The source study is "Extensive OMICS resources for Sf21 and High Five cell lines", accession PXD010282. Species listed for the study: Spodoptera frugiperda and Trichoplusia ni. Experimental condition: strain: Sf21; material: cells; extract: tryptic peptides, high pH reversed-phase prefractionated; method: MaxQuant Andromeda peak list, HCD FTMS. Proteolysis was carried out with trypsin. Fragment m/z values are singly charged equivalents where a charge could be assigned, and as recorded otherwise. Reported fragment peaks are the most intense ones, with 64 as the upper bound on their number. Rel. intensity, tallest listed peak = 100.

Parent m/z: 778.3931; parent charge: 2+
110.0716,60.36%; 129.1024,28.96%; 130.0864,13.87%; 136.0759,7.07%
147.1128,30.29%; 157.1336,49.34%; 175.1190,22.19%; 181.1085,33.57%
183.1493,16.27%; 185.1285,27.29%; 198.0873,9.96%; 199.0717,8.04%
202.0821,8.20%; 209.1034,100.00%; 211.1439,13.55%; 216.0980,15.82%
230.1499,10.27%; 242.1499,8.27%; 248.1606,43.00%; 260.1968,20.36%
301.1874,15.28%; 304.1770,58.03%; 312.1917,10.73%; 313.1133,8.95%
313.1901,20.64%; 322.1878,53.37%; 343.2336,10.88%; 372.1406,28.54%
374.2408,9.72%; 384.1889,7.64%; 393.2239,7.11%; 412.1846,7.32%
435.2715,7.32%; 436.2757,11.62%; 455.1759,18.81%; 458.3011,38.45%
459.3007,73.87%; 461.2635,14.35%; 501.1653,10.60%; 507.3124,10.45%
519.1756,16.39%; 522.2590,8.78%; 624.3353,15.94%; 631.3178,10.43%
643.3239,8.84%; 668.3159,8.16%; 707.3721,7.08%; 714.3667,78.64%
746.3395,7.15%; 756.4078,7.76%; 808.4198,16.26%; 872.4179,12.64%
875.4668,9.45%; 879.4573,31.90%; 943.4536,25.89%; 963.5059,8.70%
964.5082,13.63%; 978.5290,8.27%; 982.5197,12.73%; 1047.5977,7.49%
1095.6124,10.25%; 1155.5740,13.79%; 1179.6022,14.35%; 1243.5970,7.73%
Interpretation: ALQSNVATM[Oxidation]YSNLK [0.99]
Modified residues: oxidation on M9 | Intensity explained: 26% | Cleavages seen: 8 of 13 | Neutral mass: 1554.772 Da
Explained peaks:
147.1128 y(1)
260.1968 y(2)
374.2408 y(3)
624.3353 y(5)
872.4179 y(7)
943.4536 y(8)
1243.5970 y(11)
185.1285 b(2)
313.1901 b(3)
129.1024 y(1)-H2O
130.0864 y(1)-NH3
707.3721 y(6)-CH4SO
808.4198 y(7)-CH4SO
879.4573 y(8)-CH4SO
978.5290 y(9)-CH4SO
1179.6022 y(11)-CH4SO
157.1336 a(2)
136.0759 Imm-Y